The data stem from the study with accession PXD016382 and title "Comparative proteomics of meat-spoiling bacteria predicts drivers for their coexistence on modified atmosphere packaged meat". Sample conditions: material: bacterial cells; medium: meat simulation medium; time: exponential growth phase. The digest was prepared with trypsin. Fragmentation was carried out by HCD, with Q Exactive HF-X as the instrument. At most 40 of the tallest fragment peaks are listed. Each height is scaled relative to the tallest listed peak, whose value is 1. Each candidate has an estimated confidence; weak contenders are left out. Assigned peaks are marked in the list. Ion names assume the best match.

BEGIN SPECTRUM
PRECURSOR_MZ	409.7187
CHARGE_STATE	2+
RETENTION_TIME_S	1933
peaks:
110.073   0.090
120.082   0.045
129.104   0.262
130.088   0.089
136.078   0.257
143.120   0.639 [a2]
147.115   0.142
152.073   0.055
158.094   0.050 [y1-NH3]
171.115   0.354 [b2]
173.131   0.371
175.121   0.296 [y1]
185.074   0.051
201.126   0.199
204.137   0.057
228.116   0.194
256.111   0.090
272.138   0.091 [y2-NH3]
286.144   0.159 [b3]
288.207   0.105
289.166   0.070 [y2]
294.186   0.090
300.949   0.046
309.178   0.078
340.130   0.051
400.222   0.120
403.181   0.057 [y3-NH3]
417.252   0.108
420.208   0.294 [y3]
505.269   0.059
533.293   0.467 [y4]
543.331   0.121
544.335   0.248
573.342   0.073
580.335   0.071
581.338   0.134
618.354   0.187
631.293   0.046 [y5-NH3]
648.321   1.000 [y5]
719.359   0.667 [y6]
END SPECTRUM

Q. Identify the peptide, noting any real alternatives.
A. {"VADIMNR": "high"}

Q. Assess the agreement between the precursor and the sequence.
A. Calc. m/z 409.7131, error +13.7 ppm.

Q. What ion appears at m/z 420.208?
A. At m/z 420.208: y3, corresponding to the last 3 residues (MNR), charge 1+.

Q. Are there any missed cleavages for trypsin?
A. No missed sites.